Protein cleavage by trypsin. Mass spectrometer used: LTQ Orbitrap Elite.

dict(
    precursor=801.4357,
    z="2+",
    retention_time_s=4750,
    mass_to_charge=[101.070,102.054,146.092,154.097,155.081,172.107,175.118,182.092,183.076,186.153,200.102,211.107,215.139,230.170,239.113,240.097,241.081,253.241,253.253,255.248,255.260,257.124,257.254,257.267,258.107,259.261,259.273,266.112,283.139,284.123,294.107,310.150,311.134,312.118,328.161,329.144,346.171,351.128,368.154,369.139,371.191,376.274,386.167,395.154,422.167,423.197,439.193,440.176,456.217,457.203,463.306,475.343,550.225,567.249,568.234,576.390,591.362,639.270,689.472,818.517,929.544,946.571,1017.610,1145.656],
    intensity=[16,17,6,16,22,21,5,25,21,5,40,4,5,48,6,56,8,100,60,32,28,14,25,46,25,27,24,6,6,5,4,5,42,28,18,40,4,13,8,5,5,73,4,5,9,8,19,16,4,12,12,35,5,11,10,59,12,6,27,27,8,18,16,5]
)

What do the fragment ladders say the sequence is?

The precursor ion (m/z 801.4357, charge 2+) has a neutral mass of 1600.857 Da.

In the y series, reading runs from the C-terminus and begins at water plus a proton (19.018):
y1 376.274: +357.256 = K(+229.16)
y2 475.343: +99.069 = V
y3 576.390: +101.047 = T
y4 689.472: +113.082 = L/I
y5 818.517: +129.045 = E
y6 946.571: +128.054 = Q
y7 1017.610: +71.039 = A
Last y -> MH+ (whole peptide): 584.25 = a gap of unknown composition

b ladder, starting at 1.007 for a proton, read from the N-terminus:
b2 200.102: +199.095 = a gap that may be A + Q (this step gives no order)
b3 329.144: +129.042 = E
b4 457.203: +128.059 = Q

Across the two ladders, b 457.203 to the complement of y 1017.610: 128.06 = Q

The steps fix [199.095 Da]EQQAQELTVK[TMT6plex], where a mass stands for residues that they leave open. L stands for leucine or isoleucine, which have the same mass.

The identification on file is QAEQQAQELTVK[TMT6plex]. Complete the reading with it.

199.095: QA, 199.096 by calculation
Total: 1600.862 Da calculated, 1600.857 Da from the precursor.

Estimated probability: 99%
Peak labels:
101.070	a1
102.054	imm(E)
172.107	a2
182.092	b2-H2O
183.076	b2-NH3
200.102	b2
215.139	LT internal
230.170	cleaved tag
240.097	EQ-H2O internal
257.124	QQ internal
258.107	EQ internal
311.134	b3-H2O
312.118	b3-NH3
328.161	QQA internal
329.144	b3
368.154	EQQ-H2O internal
371.191	QEL internal
376.274	y1
386.167	EQQ internal
439.193	b4-H2O
440.176	b4-NH3
456.217	QQAQ internal
457.203	b4
475.343	y2
567.249	b5-H2O
568.234	b5-NH3
576.390	y3
639.270	b6-NH3
689.472	y4
818.517	y5
929.544	y6-NH3
946.571	y6
1017.610	y7